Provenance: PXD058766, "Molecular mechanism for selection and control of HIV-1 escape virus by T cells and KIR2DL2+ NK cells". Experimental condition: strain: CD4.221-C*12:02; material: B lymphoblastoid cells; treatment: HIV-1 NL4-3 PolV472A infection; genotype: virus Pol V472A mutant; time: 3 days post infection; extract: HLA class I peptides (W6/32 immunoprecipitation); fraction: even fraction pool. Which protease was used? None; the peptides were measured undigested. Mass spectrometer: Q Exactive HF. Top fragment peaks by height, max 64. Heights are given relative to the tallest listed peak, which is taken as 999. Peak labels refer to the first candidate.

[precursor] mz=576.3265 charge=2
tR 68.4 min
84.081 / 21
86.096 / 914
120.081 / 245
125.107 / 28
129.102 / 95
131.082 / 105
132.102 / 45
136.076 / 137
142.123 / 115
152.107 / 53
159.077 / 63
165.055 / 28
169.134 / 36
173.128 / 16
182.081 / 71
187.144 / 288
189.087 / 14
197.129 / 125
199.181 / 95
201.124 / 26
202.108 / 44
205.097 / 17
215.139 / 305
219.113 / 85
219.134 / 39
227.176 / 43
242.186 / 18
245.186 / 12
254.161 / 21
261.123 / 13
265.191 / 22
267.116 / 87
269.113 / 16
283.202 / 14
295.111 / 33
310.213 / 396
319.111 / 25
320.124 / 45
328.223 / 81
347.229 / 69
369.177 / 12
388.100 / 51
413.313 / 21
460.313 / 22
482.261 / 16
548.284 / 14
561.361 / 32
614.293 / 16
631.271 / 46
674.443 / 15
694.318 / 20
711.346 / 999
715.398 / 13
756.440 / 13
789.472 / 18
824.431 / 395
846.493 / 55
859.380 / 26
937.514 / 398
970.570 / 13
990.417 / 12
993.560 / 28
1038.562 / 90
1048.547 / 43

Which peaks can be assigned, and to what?
mz,ion
711.346,y5
86.096,L/I immonium
937.514,y7
310.213,b3-H2O
824.431,y6
215.139,b2
187.144,a2
120.081,F immonium
136.076,Y immonium
197.129,b2-H2O
199.181,int(IL-CO)
1038.562,y8
328.223,b3
182.081,y1
227.176,int(IL)
254.161,int(PR)
694.318,y5-NH3
614.293,y4
970.570,b8

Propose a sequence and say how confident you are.
LTILPREFY 0.99
Further peaks fit a co-eluting peptide: SAFGDLTIKSL, charge 2, m/z 576.32; its peaks: y1 132.102, b2 159.077, y2 219.134, y3 347.229, y4 460.313, y5 561.361, y6 674.443, y7 789.472, y8 846.493, y9 993.560